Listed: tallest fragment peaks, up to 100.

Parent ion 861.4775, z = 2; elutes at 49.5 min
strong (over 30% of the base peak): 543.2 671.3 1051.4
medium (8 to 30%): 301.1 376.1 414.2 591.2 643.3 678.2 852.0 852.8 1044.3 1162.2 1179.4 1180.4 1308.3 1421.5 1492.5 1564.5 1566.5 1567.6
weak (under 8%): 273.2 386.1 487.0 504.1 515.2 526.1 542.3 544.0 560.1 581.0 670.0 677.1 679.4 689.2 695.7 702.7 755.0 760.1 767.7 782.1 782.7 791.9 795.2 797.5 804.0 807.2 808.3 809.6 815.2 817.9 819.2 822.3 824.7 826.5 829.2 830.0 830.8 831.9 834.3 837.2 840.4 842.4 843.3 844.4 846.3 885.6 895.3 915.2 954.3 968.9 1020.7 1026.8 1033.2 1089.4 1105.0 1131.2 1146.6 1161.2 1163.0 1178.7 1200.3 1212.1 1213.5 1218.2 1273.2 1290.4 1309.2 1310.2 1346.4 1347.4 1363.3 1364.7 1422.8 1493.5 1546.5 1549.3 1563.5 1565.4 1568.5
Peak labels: 376.1 y1 | 504.1 y2 | 591.2 y3 | 678.2 y4 | 807.2 y5 | 954.3 y6 | 1051.4 y7 | 1179.4 y8 | 1308.3 y9 | 1421.5 y10 | 301.1 b1 | 414.2 b2 | 543.2 b3 | 671.3 b4 | 915.2 b6 | 1044.3 b7 | 1131.2 b8 | 1346.4 b10 | 1290.4 y9-H2O | 273.2 a1 | 386.1 a2 | 515.2 a3 | 643.3 a4 | 852.0 precursor-H2O^2 | 544.0 b3 M+1 | 679.4 y4 M+1 | 808.3 y5 M+1 | 1180.4 y8 M+1 | 1309.2 y9 M+1 | 1347.4 b10 M+1
Plausible peptides:
1) [+229.1629]-ALEQPFESSQK[+229.1629] (prob. 0.99)
Formula: C71[13C]8H126N16[15N]2O24
Calculated monoisotopic mass: 1720.9401 Da
Matched intensity: 65%
Precursor neutral mass: 1720.940 Da
Stretches of unproven order: none

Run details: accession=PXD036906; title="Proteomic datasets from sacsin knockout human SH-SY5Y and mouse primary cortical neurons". The specimen is from Mus musculus. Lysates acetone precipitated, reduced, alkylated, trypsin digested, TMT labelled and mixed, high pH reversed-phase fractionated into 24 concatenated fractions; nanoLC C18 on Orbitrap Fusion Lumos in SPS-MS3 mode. The peptides come from proteins digested with trypsin. Fragmentation = CID. The fragment scans are low resolution (about ±0.5 m/z).